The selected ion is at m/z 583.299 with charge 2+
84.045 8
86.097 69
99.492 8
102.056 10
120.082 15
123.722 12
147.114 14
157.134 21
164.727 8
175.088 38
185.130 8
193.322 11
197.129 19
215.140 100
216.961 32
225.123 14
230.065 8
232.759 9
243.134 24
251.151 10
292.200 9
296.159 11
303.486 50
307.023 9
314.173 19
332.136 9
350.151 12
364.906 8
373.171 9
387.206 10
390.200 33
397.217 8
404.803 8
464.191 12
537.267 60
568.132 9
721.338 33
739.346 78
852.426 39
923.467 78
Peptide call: EIALW[+15.9949]FNEK
Probability: 90%
Next best: none close
Theoretical neutral mass: 1164.5815 Da; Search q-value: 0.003; Protein match: Nucleoside diphosphate kinase (awd, P08879); Position in protein: 130-138; Order not shown by the fragments: E1-I2, N7-E8
Assigned peaks: E-H2O immonium at 84.045, L/I immonium at 86.097, a1 at 102.056, F immonium at 120.082, y1 at 147.114, IA-CO internal at 157.134, IA internal at 185.130, a2 at 215.140, b2-H2O at 225.123, b2 at 243.134, b3-H2O at 296.159, b3 at 314.173, W[+15.9949]F internal at 350.151, y3-NH3 at 373.171, ALW[+15.9949] internal at 387.206, y3 at 390.200, y4 at 537.267, y5-H2O at 721.338, y5 at 739.346, y6 at 852.426, y7 at 923.467

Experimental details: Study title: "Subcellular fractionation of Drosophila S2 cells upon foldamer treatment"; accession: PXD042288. Source organism: Drosophila melanogaster. Proteolytic enzyme: trypsin. MS instrument: Q Exactive HF | fragmentation: HCD.